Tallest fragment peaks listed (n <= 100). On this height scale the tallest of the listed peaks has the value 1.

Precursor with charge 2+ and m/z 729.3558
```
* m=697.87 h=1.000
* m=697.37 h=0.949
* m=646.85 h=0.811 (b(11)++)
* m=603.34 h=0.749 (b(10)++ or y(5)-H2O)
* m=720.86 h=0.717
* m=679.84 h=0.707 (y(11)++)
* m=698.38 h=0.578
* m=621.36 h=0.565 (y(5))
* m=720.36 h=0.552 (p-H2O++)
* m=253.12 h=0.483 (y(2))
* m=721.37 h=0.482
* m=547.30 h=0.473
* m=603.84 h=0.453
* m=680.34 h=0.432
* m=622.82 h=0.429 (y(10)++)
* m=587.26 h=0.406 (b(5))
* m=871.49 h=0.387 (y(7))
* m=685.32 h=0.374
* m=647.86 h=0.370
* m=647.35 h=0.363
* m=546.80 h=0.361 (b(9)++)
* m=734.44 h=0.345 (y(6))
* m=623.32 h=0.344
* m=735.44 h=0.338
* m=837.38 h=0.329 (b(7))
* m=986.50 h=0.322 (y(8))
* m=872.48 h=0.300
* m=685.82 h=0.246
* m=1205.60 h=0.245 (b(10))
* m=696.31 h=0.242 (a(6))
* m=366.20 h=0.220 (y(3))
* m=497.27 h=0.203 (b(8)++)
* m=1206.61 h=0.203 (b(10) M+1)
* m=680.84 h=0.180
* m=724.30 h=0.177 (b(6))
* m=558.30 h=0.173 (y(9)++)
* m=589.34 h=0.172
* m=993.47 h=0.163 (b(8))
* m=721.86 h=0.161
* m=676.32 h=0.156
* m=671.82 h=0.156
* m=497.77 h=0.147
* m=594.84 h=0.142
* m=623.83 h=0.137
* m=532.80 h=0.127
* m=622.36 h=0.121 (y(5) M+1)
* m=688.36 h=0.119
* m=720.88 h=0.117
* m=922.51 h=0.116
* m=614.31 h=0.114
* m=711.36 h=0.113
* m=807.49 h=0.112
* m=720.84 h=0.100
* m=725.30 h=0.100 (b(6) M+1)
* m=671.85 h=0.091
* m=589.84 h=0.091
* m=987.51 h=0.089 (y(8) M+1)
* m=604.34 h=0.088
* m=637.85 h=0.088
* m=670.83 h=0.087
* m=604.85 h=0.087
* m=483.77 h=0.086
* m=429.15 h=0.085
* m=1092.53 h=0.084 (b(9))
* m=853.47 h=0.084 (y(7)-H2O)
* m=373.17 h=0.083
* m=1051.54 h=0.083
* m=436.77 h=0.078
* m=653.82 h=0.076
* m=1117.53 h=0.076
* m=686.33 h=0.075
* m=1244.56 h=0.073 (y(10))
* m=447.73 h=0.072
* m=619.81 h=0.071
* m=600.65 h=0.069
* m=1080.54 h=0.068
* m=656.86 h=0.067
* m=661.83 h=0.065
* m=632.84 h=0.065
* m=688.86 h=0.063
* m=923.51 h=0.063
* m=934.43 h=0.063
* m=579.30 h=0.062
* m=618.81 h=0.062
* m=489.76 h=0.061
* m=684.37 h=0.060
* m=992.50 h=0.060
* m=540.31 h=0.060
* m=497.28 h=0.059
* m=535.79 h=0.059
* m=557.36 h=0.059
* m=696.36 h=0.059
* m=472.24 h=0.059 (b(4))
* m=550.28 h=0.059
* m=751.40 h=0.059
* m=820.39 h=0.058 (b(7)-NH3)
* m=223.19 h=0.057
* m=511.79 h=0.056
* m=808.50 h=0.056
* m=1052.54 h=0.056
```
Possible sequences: {"VNEEDHLRVISM(+15.99)": 0.99}
Explained intensity: 41%
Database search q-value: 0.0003
Cleavage: one end was not made by the enzyme
Order taken from the database: none

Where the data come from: Organism(s): Homo sapiens. Protease used: chymotrypsin. What were the spectra measured on? timsTOF Pro 2. Fragments were measured at unit resolution, so match them within 0.5 m/z.